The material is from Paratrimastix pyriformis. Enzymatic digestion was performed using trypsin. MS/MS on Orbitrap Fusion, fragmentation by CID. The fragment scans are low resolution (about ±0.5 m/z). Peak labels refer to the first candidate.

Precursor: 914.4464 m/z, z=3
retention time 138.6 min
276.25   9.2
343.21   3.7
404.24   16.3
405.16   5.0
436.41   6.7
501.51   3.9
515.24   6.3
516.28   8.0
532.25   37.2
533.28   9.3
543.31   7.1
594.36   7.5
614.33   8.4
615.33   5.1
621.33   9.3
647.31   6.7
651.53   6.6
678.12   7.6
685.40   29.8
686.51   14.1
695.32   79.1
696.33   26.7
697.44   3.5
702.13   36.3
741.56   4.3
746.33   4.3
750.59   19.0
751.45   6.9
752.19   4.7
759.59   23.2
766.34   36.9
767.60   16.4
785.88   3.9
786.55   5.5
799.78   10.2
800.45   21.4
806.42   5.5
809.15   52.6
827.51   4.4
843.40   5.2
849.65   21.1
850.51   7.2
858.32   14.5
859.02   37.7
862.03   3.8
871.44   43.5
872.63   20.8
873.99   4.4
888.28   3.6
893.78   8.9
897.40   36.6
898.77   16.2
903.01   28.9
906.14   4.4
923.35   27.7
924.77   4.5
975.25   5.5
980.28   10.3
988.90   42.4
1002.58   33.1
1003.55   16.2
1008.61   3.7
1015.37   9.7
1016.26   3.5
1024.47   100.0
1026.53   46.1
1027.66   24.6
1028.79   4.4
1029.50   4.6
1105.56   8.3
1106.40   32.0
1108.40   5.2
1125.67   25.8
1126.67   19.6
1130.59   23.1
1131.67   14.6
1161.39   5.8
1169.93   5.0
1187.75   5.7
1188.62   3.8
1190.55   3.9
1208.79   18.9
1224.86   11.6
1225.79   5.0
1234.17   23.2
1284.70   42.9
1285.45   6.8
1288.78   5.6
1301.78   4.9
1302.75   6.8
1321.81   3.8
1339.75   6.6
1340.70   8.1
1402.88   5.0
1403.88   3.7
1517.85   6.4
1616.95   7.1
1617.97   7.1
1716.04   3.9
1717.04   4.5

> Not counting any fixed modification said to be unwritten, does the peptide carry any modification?
Yes. Modification entry: a TMT 6/10/11-plex tag on the N-terminus.

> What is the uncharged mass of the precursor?
It is 2740.317 Da, since (m/z − 1.00728) × 3 gives that value.

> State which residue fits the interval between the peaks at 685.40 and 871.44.
Taking the difference yields 186.04, in agreement with tryptophan (W), residue mass 186.08.

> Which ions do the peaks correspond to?
y2 at 276.25; b1 at 343.21; y3 at 404.24; y3 M+1 at 405.16; y4 at 532.25; y4 M+1 at 533.28; b3 at 543.31; b4 at 614.33; b5 at 685.40; b5 M+1 at 686.51; y5 at 695.32; y5 M+1 at 696.33; b11²⁺ at 702.13; b12-H2O²⁺ at 750.59; b12²⁺ at 759.59; y6 at 766.34; b13-H2O²⁺ at 799.78; y14²⁺ at 806.42; b13²⁺ at 809.15; b14-H2O²⁺ at 849.65; b14²⁺ at 858.32; b6 at 871.44; b6 M+1 at 872.63; y7 at 897.40; b15²⁺ at 923.35; b16²⁺ at 988.90; b7 at 1002.58; b7 M+1 at 1003.55; b17²⁺ at 1024.47; y8 at 1026.53; y8 M+1 at 1027.66; b18²⁺ at 1105.56; y9 at 1125.67; y9 M+1 at 1126.67; b8 at 1130.59; b8 M+1 at 1131.67; b20-H2O²⁺ at 1224.86; b10 at 1301.78; y11 at 1339.75; b12 at 1517.85

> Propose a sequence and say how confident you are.
* (tmt)-LAEAAWMQGNTDVVEMAYQQTR | 99%

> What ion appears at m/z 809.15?
Peak at m/z 809.15, assigned b13²⁺: the first 13 residues (LAEAAWMQGNTDV), charge 2+.